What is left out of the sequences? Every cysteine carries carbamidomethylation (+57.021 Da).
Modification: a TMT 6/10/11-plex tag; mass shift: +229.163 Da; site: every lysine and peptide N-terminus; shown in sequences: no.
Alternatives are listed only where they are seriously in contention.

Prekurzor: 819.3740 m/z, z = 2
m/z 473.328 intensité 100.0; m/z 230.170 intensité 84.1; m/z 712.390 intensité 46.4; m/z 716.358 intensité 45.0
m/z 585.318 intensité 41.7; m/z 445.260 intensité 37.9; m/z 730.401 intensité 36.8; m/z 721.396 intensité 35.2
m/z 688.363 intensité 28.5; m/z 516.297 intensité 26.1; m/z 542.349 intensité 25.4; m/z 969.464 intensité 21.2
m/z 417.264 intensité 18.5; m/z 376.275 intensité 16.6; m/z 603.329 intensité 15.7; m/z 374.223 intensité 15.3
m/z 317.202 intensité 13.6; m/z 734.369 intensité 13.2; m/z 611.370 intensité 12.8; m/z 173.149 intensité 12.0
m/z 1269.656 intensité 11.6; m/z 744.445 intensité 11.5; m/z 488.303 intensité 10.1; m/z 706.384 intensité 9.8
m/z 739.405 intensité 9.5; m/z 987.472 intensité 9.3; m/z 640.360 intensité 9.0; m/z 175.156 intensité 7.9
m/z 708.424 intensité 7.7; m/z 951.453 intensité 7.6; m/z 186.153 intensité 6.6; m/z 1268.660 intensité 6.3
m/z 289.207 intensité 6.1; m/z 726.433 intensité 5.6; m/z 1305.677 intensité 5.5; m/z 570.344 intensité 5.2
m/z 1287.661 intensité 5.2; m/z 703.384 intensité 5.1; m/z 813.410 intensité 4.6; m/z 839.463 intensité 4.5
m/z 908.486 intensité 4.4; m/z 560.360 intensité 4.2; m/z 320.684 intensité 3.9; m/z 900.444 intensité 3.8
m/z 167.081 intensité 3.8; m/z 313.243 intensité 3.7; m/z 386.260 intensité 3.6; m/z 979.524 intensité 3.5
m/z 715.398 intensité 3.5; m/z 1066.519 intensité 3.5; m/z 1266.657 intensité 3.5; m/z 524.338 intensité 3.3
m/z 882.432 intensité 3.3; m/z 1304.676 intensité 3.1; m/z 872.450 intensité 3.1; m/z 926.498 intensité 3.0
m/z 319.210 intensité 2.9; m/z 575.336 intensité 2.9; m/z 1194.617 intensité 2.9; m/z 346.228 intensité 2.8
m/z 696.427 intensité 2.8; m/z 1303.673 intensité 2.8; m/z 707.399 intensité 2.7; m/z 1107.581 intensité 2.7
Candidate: SGAASMPS(ph)S(ph)PK (0.75); else SGAAS(ph)MPSS(ph)PK (0.20)
The peaks do not settle the modification site.
Species: Homo sapiens
Annotated peaks under the best match: cleaved tag (230.170), a1 (289.207), b1 (317.202), a2 (346.228), b2 (374.223), y1 (376.275), a3 (417.264), b3 (445.260), y2 (473.328), a4 (488.303), b4 (516.297), y3-H3PO4 (542.349), a5 (575.336), b5-H2O (585.318), b5 (603.329), b6-H2O (716.358), b6 (734.369), b7-H2O (813.410), b8-H3PO4 (900.444)

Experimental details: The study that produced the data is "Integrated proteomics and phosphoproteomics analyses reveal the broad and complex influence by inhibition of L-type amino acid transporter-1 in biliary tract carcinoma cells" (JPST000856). Sample organism: Homo sapiens. Experimental condition: strain: HuCCT1; material: biliary tract cancer cells; extract: IMAC phosphopeptide enrichment. Cleavage enzyme: trypsin. Instrument = Q Exactive.